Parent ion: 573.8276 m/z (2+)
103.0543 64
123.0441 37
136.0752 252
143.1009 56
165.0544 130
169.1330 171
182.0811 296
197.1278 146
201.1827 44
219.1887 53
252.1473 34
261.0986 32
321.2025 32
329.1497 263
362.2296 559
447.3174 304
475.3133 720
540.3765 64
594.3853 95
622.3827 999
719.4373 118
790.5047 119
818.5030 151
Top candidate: (itraq8)-GIFPVFY (99%)
Calculated mass: 1145.6428 Da
Precursor error: -1.9 ppm
Matched intensity: 88%
Taxon: Ctenopharyngodon idella
Peptide ends: one end was not made by the enzyme
Annotation: [(622.3827, "b3"), (475.3133, "b2"), (362.2296, "b1"), (447.3174, "a2"), (182.0811, "y1"), (329.1497, "y2"), (136.0752, "Imm-Y"), (169.1330, "int(PV-CO)"), (818.5030, "b5"), (197.1278, "int(PV)"), (790.5047, "a5"), (719.4373, "b4"), (594.3853, "a3")]

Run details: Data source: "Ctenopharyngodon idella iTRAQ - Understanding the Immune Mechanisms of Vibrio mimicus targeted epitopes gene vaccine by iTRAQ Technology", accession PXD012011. The sample was sourced from Ctenopharyngodon idella. The sample was digested using trypsin. Acquisition instrument: Q Exactive.